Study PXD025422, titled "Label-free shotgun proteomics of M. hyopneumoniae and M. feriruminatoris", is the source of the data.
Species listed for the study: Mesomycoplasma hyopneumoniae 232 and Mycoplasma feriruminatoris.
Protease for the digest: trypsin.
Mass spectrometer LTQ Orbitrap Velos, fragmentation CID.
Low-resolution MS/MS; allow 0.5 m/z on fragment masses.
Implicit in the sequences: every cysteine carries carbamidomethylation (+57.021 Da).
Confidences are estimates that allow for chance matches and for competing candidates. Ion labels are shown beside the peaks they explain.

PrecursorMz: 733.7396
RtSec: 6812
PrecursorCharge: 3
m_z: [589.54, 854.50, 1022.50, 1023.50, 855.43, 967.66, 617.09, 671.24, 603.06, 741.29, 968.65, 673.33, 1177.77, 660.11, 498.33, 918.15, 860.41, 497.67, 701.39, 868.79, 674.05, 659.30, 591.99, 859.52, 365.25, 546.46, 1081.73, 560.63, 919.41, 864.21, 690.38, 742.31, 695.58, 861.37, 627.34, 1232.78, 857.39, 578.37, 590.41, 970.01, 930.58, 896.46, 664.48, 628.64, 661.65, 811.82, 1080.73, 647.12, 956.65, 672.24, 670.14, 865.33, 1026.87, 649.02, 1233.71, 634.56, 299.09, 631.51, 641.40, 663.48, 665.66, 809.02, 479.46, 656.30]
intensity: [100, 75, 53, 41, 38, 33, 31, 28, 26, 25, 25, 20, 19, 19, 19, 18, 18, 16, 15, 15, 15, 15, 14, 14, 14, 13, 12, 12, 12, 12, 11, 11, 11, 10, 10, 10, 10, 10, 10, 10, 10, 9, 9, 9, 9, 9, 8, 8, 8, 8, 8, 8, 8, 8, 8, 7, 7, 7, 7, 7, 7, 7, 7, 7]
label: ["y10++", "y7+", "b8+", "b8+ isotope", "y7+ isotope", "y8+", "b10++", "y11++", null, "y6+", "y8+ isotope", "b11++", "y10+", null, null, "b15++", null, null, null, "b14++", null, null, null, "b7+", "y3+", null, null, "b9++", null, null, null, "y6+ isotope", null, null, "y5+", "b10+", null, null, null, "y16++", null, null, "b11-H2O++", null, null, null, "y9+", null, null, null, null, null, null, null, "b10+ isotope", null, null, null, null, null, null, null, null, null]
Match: YPIKDEIYPLIINYVFAK, 0.99
Mods: none
Elemental formula: C109H163N21O27
Precursor error: -2.6 ppm
Matched intensity: 59%
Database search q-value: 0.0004
From protein: ABC3 transporter permease C-terminal domain-containing protein (mhp452, Q600K3)
Order not fixed by the main ion series: Y1-P2, I3-I7, F16-K18